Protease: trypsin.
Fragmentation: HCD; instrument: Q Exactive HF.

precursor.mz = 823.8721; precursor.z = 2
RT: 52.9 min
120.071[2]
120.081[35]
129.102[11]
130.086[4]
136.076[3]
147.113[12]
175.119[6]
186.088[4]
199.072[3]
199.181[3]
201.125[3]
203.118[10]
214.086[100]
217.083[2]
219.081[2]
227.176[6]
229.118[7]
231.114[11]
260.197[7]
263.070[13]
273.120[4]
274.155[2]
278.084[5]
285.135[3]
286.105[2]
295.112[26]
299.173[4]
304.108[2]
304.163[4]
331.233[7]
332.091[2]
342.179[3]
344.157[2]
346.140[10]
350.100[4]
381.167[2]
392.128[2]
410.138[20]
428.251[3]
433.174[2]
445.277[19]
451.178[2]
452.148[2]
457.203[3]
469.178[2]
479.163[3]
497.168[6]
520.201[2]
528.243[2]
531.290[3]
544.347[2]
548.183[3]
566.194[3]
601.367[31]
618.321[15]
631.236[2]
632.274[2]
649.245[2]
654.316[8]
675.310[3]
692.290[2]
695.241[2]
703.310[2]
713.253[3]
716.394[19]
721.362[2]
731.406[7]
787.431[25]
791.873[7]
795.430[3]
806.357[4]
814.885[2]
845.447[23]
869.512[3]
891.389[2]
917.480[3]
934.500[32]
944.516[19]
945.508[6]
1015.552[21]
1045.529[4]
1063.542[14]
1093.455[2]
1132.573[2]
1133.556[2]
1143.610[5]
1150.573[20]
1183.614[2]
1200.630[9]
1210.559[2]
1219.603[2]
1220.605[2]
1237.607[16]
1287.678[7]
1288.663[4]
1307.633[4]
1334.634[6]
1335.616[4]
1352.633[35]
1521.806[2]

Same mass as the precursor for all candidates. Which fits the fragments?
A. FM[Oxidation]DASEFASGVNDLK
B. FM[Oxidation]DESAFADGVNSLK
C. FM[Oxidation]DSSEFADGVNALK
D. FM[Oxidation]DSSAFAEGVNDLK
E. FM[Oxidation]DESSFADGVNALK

Option C, FM[Oxidation]DSSEFADGVNALK. Matching the b and y ions to the spectrum gives 6 for A, 6 for B, 16 for C, 10 for D and 14 for E.

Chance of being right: 99%
Peak identities: immonium F (120.081) | y(1)-H2O (129.102) | y(1)-NH3 (130.086) | y(1) (147.113) | int(NA) (186.088) | int(SE-H2O) (199.072) | int(SE) (217.083) | b(2)-CH4SO (231.114) | y(2) (260.197) | int(M[Oxidation]D) (263.070) | b(2) (295.112) | int(NAL) (299.173) | y(3) (331.233) | int(M[Oxidation]DS-H2O) (332.091) | int(GVNA) (342.179) | b(3)-CH4SO (346.140) | int(M[Oxidation]DS) (350.100) | b(3)-H2O (392.128) | b(3) (410.138) | y(4)-NH3 (428.251) | b(4)-CH4SO (433.174) | y(4) (445.277) | a(4) (469.178) | b(4)-H2O (479.163) | b(4) (497.168) | b(5)-CH4SO (520.201) | y(5) (544.347) | b(5)-H2O (566.194) | y(6) (601.367) | b(6)-CH4SO (649.245) | b(6)-H2O (695.241) | y(7) (716.394) | y(8) (787.431) | precursor-CH4SO^2+ (791.873) | y(9)-NH3 (917.480) | y(9) (934.500) | y(10)-H2O (1045.529) | y(10) (1063.542) | y(11)-H2O (1132.573) | y(11)-NH3 (1133.556) | y(11) (1150.573) | y(12)-H2O (1219.603) | y(12)-H2O M+1 (1220.605) | y(12) (1237.607) | y(13)-H2O (1334.634) | y(13)-NH3 (1335.616) | y(13) (1352.633)